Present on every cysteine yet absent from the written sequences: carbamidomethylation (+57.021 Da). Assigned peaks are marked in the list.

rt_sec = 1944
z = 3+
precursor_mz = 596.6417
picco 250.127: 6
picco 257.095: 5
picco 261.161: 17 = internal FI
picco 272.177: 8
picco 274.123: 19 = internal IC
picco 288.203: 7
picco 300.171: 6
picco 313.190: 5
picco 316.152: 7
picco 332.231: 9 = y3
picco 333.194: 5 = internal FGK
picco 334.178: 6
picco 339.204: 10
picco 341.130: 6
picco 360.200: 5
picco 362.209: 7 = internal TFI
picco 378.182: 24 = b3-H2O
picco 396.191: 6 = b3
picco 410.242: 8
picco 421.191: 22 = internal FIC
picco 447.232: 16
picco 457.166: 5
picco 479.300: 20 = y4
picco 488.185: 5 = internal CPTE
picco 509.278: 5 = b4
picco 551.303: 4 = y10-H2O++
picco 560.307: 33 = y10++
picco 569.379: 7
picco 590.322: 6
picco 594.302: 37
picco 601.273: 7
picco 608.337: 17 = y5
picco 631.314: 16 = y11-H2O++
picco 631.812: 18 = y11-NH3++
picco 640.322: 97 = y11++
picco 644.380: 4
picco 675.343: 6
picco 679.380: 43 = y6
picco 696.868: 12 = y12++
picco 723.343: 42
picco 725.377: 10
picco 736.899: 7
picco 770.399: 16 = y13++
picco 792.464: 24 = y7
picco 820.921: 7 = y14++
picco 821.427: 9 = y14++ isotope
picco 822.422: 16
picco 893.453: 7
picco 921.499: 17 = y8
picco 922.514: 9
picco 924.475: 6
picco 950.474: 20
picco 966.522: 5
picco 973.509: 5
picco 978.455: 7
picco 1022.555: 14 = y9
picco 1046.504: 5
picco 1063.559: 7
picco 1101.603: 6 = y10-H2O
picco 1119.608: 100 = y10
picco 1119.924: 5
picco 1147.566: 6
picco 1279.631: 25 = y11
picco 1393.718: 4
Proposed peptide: FTFICPTEIAEFGKK, very strong, 99%
Molecular formula: C84H126N18O23S; Matched intensity: 64%; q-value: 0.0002; Species: Myxococcus xanthus; Observed mass: 1786.903 Da; Specificity: one end was not made by the enzyme; Order not fixed by the main ion series: G13-K15

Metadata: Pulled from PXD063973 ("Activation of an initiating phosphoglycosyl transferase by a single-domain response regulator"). The sample was sourced from Myxococcus xanthus DK 1622. Sample details: strain: DK1622 background; material: cells. Digestion: trypsin. The mass spectrometer used was Orbitrap Exploris 480, with HCD as the fragmentation method.